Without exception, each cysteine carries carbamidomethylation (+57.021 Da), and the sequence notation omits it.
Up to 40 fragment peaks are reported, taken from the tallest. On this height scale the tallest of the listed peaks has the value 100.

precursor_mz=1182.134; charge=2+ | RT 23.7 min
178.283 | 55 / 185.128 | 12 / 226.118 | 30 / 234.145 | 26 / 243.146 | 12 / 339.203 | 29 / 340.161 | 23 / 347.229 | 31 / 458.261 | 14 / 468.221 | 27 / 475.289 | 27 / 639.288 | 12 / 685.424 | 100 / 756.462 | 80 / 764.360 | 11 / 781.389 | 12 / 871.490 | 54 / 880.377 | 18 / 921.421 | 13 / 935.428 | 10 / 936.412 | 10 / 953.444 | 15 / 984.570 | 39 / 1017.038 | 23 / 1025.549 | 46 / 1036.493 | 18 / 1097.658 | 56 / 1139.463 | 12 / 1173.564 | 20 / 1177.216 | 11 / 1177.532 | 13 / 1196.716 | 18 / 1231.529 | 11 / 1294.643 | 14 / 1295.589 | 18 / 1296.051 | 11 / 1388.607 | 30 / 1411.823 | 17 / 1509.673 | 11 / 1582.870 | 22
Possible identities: {"LAEPQNQGNSQVLLDAPIQLSK": 0.99}
Modifications: none
Molecular formula: C102H171N29O35
Theoretical neutral mass: 2362.2492 Da
Protein: ATP-binding cassette sub-family F member 3 (Abcf3, Q8K268)
Measured neutral mass: 2362.253 Da
Stretches of unproven order: L1-A2, P4-Q7, G8-N9, S10-Q11, P17-I18, S21-K22
Fragment matches: y2 +SK (234.145); y3 +L (347.229); y4 +Q (475.289); y6 +PI (685.424); y7 +A (756.462); y8 +D (871.490); y9 +L (984.570); y10 +L (1097.658); y11 +V (1196.716); y13 +SQ (1411.823); y15 +GN (1582.870); y19++ (1025.549); b2 +LA (185.128); b7 (781.389); y4-NH3 (458.261); y19-NH3++ (1017.038); b7-NH3 (764.360); b9-NH3 (935.428); int. PQ (226.118); int. PIQ (339.203); int. PQN (340.161); int. PQNQ (468.221); int. PQNQGN (639.288)

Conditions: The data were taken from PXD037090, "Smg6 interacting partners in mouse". The sample under study is from Mus musculus. Experimental condition: material: chromatoid body from testis; genotype: Smg6 germ-cell conditional knockout (Ngn3-Cre); extract: DDX4 immunoprecipitation (chromatoid body isolation). enzyme=trypsin. Precursors were fragmented using HCD; instrument: LTQ Orbitrap Elite.